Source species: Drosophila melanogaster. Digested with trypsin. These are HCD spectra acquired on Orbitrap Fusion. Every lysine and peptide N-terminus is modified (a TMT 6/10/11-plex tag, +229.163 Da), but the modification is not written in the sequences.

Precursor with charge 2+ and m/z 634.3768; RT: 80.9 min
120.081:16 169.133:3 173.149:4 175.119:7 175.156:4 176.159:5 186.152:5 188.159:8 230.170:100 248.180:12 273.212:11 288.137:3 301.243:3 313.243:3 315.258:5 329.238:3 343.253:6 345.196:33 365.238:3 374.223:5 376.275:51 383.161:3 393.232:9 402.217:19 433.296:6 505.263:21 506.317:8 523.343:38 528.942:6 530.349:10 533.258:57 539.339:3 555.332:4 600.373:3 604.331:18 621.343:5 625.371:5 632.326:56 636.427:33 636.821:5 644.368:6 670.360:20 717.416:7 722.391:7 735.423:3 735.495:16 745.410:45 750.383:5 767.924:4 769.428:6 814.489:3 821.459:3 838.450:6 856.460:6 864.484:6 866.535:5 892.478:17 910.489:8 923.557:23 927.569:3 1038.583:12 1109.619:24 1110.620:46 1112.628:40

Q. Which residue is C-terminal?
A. Lysine, i.e. K.

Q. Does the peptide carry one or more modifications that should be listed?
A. Negative.

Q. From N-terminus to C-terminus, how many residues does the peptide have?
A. 7 residues in total.

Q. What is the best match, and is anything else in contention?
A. DGMVLFK
Estimated confidence: 99%
Other possibilities: n/a

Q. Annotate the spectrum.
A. 120.08: imm F, 230.17: whole tag, 288.14: internal-GMV, 345.20: b1+, 374.22: a2+, 376.28: y1+, 402.22: b2+, 505.26: a3+, 506.32: y2-NH3+, 523.34: y2+, 533.26: b3+, 604.33: a4+, 625.37: p-H2O++, 632.33: b4+, 636.43: y3+, 717.42: a5+, 735.50: y4+, 745.41: b5+, 864.48: a6+, 866.54: y5+, 892.48: b6+, 923.56: y6+

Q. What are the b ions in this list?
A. b1, b2, b3, b4, b5 and b6.

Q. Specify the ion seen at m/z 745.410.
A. The identity of the m/z 745.410 peak is b5+: the first 5 residues (DGMVL), charge 1+.

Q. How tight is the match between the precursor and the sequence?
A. Against the calculated m/z of 634.3779, the error is -1.7 ppm.

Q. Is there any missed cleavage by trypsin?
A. Zero.